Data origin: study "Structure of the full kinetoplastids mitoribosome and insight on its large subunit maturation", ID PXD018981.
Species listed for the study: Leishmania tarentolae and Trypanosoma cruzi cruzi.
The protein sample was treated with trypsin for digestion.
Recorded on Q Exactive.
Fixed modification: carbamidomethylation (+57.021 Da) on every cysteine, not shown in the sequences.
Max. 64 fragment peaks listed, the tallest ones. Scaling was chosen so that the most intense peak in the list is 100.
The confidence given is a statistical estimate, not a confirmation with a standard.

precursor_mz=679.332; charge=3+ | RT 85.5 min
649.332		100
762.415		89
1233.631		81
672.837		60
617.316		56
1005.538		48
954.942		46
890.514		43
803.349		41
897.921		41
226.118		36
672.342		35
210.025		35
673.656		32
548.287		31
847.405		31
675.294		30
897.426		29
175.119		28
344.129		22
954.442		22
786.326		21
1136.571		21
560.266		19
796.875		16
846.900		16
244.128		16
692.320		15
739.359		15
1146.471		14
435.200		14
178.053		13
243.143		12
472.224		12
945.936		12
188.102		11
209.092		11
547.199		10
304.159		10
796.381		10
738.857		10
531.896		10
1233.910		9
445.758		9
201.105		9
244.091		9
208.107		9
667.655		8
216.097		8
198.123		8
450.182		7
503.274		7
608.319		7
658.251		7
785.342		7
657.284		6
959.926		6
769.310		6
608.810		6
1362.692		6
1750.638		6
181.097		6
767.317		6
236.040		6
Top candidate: KNTTDDQPMDKLTLMER, 99%
Modifications: none
Monoisotopic mass: 2034.9714 Da
Matched intensity: 86%
Bonds covered: 16 of 16
Order not fixed by the main ion series: none
Peak labels: y1 +R 175.119 | y2 +E 304.159 | y3 +M 435.200 | y4 +L 548.287 | y5 +T 649.332 | y6 +L 762.415 | y7 +K 890.514 | y7^2 445.758 | y8 +D 1005.538 | y8^2 503.274 | y9 +M 1136.571 | y10 +P 1233.631 | y10^2 617.316 | y12^2 +DQ 738.857 | y13^2 +D 796.381 | y14^2 +T 846.900 | y15^2 +T 897.426 | y16^2 +N 954.442 | b2 +KN 243.143 | b5 +TTD 560.266 | b6 +D 675.294 | b7 +Q 803.349 | b10 +PMD 1146.471 | y10-H2O^2 608.319 | y10-NH3^2 608.810 | y11-H2O^2 672.342 | y11-NH3^2 672.837 | y16-NH3^2 945.936 | b2-NH3 226.118 | b6-H2O 657.284 | b7-H2O 785.342 | b7-NH3 786.326 | precursor-NH3^3 673.656 | int NT-CO 188.102 | int NT 216.097 | int DQ 244.091 | int DK 244.128 | int PMD 344.129 | int PMDK 472.224 | y12^2 13C 739.359 | y13^2 13C 796.875 | y14^2 13C 847.405 | y15^2 13C 897.921 | y16^2 13C 954.942